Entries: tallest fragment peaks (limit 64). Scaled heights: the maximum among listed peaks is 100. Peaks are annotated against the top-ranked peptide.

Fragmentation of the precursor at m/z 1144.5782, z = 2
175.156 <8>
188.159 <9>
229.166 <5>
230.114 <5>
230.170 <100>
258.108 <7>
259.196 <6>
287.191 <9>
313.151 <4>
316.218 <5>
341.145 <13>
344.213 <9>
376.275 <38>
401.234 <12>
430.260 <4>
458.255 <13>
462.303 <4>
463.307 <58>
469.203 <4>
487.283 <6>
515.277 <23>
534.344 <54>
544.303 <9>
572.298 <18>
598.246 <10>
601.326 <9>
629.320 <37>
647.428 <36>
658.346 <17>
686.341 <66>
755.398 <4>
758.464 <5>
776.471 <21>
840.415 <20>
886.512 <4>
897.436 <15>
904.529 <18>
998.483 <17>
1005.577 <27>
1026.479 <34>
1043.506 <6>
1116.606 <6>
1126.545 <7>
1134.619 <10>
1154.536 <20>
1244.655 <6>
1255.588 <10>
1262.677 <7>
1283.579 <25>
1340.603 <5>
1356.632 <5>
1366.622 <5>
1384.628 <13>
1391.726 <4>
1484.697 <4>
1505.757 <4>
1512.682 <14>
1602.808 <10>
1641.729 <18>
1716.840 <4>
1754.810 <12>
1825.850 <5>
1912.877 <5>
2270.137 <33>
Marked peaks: 376.275 y1+, 463.307 y2+, 534.344 y3+, 647.428 y4+, 776.471 y5+, 904.529 y6+, 1005.577 y7+, 1134.619 y8+, 1262.677 y9+, 1391.726 y10+, 1505.757 y12+, 1602.808 y13+, 287.191 b1+, 344.213 b2+, 401.234 b3+, 458.255 b4+, 515.277 b5+, 572.298 b6+, 629.320 b7+, 686.341 b8+, 840.415 b10+, 897.436 b11+, 1026.479 b12+, 1154.536 b13+, 1283.579 b14+, 1384.628 b15+, 1512.682 b16+, 1641.729 b17+, 1754.810 b18+, 1825.850 b19+, 1912.877 b20+, 758.464 y5-H2O+, 886.512 y6-H2O+, 1116.606 y8-H2O+, 1244.655 y9-H2O+, 1366.622 b15-H2O+, 259.196 a1+, 316.218 a2+, 430.260 a4+, 487.283 a5+, 544.303 a6+, 601.326 a7+, 658.346 a8+, 998.483 a12+, 1126.545 a13+, 1255.588 a14+, 1356.632 a15+, 1484.697 a16+, 230.114 internal TQ, 258.108 internal EQ, 341.145 internal PGGE, 469.203 internal PGGEQ, 598.246 internal PGGEQE, 230.170 tag ion
Top hit: [TMT6plex]-GGGGGGGGPGGEQETQELASK[TMT6plex]
Chance of being right: 99%
Modified residues: a TMT 6/10/11-plex tag on the N-terminus and a TMT 6/10/11-plex tag on K21
Formula: C88[13C]8H156N26[15N]2O36
Calculated monoisotopic mass: 2287.1446 Da
Matched intensity: 92%
Backbone bonds with an ion: 20 of 20
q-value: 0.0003
From protein: Transcriptional regulator protein Pur-beta (Purb, O35295)
Protein positions: 29-49
Observed mass: 2287.142 Da
Stretches of unproven order: none

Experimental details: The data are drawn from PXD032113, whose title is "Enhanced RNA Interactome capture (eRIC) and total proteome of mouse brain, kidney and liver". The sample is from Mus musculus. Sample details: strain: C57BL/6J; genotype: wild type. Protease: trypsin. MS instrument: Orbitrap Fusion Lumos.